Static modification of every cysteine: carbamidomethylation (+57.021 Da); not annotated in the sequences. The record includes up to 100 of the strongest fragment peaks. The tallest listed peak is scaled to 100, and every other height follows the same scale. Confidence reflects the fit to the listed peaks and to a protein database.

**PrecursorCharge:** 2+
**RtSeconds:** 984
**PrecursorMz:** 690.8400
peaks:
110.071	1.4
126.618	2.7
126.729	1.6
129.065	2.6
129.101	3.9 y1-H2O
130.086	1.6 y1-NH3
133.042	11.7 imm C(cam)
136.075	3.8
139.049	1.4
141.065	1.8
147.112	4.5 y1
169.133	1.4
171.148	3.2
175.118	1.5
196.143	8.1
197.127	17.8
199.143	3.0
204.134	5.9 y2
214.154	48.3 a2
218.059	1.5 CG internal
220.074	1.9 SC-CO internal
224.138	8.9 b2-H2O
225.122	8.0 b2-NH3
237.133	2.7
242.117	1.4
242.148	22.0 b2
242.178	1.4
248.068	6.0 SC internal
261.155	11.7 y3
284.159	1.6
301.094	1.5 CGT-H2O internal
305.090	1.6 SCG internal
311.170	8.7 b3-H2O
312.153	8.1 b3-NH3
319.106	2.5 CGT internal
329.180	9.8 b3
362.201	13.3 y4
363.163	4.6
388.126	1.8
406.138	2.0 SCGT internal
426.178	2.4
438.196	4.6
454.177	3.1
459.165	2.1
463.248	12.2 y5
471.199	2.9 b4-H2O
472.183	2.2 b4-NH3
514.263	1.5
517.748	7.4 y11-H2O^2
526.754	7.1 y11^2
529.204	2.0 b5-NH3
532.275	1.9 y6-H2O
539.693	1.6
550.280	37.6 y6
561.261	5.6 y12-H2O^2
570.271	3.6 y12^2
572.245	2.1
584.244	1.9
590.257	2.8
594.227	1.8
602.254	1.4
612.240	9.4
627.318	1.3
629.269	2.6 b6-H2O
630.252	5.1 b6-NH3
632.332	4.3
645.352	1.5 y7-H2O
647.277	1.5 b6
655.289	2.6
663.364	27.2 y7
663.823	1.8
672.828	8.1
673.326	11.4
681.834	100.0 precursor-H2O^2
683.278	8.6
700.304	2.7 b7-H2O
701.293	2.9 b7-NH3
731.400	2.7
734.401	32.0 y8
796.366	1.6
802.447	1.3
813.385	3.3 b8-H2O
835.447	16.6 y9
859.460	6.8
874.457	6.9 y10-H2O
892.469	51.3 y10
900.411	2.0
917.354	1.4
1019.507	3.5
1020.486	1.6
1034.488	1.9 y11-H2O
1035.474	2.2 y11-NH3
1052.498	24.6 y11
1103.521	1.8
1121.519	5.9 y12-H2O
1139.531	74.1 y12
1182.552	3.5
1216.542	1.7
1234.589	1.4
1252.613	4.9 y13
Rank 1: QLSCGTALSTTGGK
Estimated confidence: 0.99
Precursor error: -4.4 ppm
Intensity explained: 79%
Cleavages seen: 13 of 13
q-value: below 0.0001
Source protein: Scavenger receptor cysteine-rich type 1 protein M160 (CD163L1, Q9NR16)
Location: 940-953
Taxon: Homo sapiens
Precursor neutral mass: 1379.665 Da

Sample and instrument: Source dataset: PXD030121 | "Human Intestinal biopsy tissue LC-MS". Sample source (organism): Homo sapiens. Conditions of this sample: material: colon biopsy tissue; clinical group: severe ulcerative colitis; treatment: none (no infliximab history). Enzyme used for proteolysis: trypsin. These are HCD spectra acquired on Orbitrap Exploris 480.